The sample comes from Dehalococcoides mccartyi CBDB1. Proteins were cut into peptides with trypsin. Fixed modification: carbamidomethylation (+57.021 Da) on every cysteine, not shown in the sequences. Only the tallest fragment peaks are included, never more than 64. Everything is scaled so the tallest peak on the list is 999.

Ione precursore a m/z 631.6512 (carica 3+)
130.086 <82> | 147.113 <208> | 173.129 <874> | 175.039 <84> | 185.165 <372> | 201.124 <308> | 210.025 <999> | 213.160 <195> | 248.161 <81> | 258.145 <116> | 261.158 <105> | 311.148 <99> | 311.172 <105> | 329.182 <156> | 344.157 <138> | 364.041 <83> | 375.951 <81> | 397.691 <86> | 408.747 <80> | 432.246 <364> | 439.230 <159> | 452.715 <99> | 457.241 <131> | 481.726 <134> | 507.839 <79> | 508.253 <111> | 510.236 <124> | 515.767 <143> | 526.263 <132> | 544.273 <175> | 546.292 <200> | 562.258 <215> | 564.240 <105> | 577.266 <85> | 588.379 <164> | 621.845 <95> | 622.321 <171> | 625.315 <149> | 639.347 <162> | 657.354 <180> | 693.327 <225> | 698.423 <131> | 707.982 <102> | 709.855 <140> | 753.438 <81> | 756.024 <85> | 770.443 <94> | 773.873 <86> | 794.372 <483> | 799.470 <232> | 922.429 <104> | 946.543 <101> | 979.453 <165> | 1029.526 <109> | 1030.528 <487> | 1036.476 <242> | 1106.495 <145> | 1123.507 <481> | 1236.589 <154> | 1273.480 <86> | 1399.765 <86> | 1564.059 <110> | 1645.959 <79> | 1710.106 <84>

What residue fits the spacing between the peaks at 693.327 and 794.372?
Here the gap is 101.045, a match for threonine (T) with its residue mass of 101.048.

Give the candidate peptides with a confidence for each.
SLGAQSIISGGQTM(ox)NPSTK - 99%

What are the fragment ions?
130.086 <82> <y1-NH3> | 147.113 <208> <y1> | 173.129 <874> <a2> | 175.039 <84> <?> | 185.165 <372> <?> | 201.124 <308> <b2> | 210.025 <999> <?> | 213.160 <195> <?> | 248.161 <81> <y2> | 258.145 <116> <b3> | 261.158 <105> <?> | 311.148 <99> <?> | 311.172 <105> <b4-H2O> | 329.182 <156> <b4> | 344.157 <138> <internal GAQS> | 364.041 <83> <?> | 375.951 <81> <?> | 397.691 <86> <y7^2+> | 408.747 <80> <?> | 432.246 <364> <y4> | 439.230 <159> <b5-H2O> | 452.715 <99> <y8-H2O^2+> | 457.241 <131> <b5> | 481.726 <134> <?> | 507.839 <79> <?> | 508.253 <111> <?> | 510.236 <124> <?> | 515.767 <143> <?> | 526.263 <132> <b6-H2O> | 544.273 <175> <b6> | 546.292 <200> <y5> | 562.258 <215> <y11^2+> | 564.240 <105> <?> | 577.266 <85> <?> | 588.379 <164> <?> | 621.845 <95> <?> | 622.321 <171> <?> | 625.315 <149> <?> | 639.347 <162> <b7-H2O> | 657.354 <180> <b7> | 693.327 <225> <y6> | 698.423 <131> <?> | 707.982 <102> <?> | 709.855 <140> <y14-H2O^2+> | 753.438 <81> <?> | 756.024 <85> <?> | 770.443 <94> <b8> | 773.873 <86> <?> | 794.372 <483> <y7> | 799.470 <232> <?> | 922.429 <104> <y8> | 946.543 <101> <?> | 979.453 <165> <y9> | 1029.526 <109> <?> | 1030.528 <487> <?> | 1036.476 <242> <y10> | 1106.495 <145> <?> | 1123.507 <481> <y11> | 1236.589 <154> <y12> | 1273.480 <86> <?> | 1399.765 <86> <?> | 1564.059 <110> <?> | 1645.959 <79> <?> | 1710.106 <84> <?>

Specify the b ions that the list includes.
b2, b3, b4, b5, b6, b7 and b8.